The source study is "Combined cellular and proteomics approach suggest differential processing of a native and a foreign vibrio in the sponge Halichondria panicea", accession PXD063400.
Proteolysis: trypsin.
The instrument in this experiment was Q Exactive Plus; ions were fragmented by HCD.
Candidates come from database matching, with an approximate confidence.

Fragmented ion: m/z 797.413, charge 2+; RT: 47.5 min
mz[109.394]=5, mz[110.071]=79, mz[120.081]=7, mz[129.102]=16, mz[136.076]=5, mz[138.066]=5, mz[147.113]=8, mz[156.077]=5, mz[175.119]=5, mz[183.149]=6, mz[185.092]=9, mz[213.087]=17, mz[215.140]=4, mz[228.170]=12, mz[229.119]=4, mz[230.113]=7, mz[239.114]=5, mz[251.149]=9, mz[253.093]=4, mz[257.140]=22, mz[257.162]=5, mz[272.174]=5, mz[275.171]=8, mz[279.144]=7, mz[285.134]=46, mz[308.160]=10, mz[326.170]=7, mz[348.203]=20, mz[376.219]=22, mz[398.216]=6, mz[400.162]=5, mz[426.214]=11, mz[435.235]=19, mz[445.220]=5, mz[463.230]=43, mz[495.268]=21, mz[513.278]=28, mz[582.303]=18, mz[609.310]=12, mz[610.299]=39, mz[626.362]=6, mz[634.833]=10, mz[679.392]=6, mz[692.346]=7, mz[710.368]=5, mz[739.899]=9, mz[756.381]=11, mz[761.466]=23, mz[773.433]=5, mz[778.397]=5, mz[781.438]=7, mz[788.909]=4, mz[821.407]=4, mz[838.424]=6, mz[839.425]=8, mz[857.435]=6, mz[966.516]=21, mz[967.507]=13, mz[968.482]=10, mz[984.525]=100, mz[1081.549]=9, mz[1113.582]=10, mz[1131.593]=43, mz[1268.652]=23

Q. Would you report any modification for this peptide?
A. None.

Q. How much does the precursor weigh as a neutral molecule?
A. The expression (m/z − 1.00728) × 2 evaluates to 1592.811 Da.

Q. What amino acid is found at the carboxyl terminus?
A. K (lysine).

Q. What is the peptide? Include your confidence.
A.
1. DPIHFPNFIHTQK	0.99

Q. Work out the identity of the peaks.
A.
  110.07 imm H
  120.08 imm F
  129.10 y1-18
  147.11 y1
  185.09 a2
  213.09 b2
  230.11 int(TQ)
  239.11 int(HT)
  251.15 int(IH)
  257.14 int(HF-28)
  257.16 y2-18
  275.17 y2
  285.13 int(HF)
  308.16 b3-18
  326.17 b3
  348.20 int(PIH)
  376.22 y3
  398.22 int(IHF)
  435.24 y7-18^2
  445.22 b4-18
  463.23 b4
  495.27 y4-18
  513.28 y4
  582.30 a5
  609.31 int(PNFIH)
  610.30 b5
  626.36 y5
  634.83 y10^2
  739.90 y12^2
  773.43 y6
  966.52 y8-18
  967.51 y8-17
  984.53 y8
  1081.55 b9
  1113.58 y9-18
  1131.59 y9
  1268.65 y10

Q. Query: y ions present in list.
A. y1, y2, y3, y4, y5, y6, y8, y9, y10 and y12.